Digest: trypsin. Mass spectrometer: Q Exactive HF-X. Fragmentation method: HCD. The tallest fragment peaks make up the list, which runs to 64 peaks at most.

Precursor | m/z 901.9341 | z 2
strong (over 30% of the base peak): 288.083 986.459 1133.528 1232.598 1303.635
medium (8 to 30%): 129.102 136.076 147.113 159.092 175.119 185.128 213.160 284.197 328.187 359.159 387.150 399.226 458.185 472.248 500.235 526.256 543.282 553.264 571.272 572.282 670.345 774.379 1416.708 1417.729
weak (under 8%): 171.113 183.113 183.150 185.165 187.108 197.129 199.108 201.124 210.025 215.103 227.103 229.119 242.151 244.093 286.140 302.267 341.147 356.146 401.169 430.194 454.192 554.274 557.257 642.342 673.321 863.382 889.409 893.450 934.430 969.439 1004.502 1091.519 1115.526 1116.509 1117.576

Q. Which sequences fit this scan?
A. GDDVLAVFPDTTSFYR
Assignment confidence: 0.99
Other contenders: none found

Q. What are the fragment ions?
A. 1133.528 [y9+], 986.459 [y8+], 1232.598 [y10+], 1303.635 [y11+], 288.083 [b3+], 387.150 [b4+], 774.379 [y6+], 571.272 [b6+], 136.076 [imm Y], 1416.708 [y12+], 175.119 [y1+], 359.159 [a4+], 500.235 [b5+], 284.197 [VLA internal], 553.264 [b6-H2O+], 185.128 [LA internal], 328.187 [DVL internal], 572.282 [y4+], 213.160 [VL internal], 399.226 [DVLA internal], 543.282 [a6+], 670.345 [b7+], 171.113 [AV internal], 554.274 [y4-H2O+], 185.165 [VL-CO internal], 215.103 [DV internal], 889.409 [y7+], 1116.509 [y9-NH3+], 187.108 [DV-CO internal], 642.342 [a7+], 1115.526 [y9-H2O+], 969.439 [y8-NH3+]

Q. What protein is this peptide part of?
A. SGF29 C-terminal domain-containing protein (Esi_0021_0150, D7FR05), residues 196 to 211.

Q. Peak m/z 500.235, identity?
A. The peak at m/z 500.235 is b5+: the first 5 residues (GDDVL), charge 1+.

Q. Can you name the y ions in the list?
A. y1, y4, y6, y7, y8, y9, y10, y11 and y12.